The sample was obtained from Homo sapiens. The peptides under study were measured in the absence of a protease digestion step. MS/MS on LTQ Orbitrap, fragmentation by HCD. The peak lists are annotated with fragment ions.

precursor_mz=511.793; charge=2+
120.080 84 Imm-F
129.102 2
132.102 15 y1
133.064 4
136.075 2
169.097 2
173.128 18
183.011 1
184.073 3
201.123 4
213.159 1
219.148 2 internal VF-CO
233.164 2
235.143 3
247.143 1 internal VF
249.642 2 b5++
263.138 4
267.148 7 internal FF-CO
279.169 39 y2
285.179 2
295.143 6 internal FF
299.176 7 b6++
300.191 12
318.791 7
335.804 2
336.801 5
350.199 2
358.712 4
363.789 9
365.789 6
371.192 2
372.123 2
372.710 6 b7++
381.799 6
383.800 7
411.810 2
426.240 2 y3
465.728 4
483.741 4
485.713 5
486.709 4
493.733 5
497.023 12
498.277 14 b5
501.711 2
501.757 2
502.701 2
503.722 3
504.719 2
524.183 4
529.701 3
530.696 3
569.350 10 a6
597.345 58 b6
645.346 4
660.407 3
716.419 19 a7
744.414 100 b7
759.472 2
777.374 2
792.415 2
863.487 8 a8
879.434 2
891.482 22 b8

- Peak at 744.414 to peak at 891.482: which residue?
  The gap is 147.068, which matches phenylalanine (F), residue mass 147.068.

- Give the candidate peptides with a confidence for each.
  #1 ARAAQVFFL (99%)

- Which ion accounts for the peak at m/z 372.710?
  The identity of the m/z 372.710 peak is b7++: the first 7 residues (ARAAQVF), charge 2+.

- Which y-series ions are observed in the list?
  y1, y2 and y3.

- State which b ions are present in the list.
  b5, b6, b7 and b8.